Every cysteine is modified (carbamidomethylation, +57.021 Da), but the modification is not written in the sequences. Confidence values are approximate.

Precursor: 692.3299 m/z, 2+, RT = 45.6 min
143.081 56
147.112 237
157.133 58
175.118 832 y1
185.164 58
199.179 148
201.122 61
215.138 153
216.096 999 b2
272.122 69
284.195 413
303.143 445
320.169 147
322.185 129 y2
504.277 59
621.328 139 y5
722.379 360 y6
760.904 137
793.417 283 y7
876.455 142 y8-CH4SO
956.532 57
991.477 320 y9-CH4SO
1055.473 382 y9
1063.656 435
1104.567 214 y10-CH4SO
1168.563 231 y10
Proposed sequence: SQLDM(ox)ATEAVFR
Confidence in the match: 0.99
PTMs: oxidation on M5 | Precursor mass error: -3.4 ppm | Share of listed intensity explained: 61% | Cleavages seen: 7 of 11 | Order not shown by the fragments: S1-Q2, D4-M5, E8-V10

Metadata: enzyme=trypsin. Instrument for these spectra: Q Exactive.